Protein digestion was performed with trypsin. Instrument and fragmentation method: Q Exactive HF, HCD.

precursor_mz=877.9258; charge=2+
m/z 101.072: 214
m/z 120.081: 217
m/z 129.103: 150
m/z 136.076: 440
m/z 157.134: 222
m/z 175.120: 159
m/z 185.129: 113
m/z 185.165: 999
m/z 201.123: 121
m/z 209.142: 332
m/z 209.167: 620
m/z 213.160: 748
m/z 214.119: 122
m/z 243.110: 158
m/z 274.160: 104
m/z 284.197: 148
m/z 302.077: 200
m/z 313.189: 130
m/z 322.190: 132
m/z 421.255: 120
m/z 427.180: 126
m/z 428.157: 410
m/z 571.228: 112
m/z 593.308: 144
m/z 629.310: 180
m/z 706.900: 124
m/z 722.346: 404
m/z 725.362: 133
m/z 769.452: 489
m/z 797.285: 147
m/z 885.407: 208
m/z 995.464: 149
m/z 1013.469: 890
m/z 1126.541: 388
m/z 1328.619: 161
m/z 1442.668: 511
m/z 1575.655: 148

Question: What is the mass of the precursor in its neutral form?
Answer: It comes to 1753.837 Da, via (m/z − 1.00728) × 2.

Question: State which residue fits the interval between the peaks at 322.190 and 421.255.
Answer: Difference 99.065, in line with valine (V) (residue mass 99.068).

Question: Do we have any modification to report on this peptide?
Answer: Yes, as follows: oxidation on W5.

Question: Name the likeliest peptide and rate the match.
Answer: AIQNW[+15.9949]IQYEGDVFR
Confidence: 0.90

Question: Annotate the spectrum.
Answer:
m/z 101.072: Imm-Q
m/z 120.081: Imm-F
m/z 136.076: Imm-Y
m/z 157.134: a2
m/z 175.120: y1
m/z 185.129: b2
m/z 243.110: int. QN
m/z 313.189: b3
m/z 322.190: y2
m/z 421.255: y3
m/z 593.308: y5
m/z 629.310: b5
m/z 722.346: y6
m/z 725.362: b6-NH3
m/z 885.407: y7
m/z 995.464: y8-H2O
m/z 1013.469: y8
m/z 1126.541: y9
m/z 1328.619: y10
m/z 1442.668: y11

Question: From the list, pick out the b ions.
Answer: b2, b3 and b5.

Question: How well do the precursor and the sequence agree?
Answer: m/z calculated: 877.9285. Resulting error: -3.0 ppm.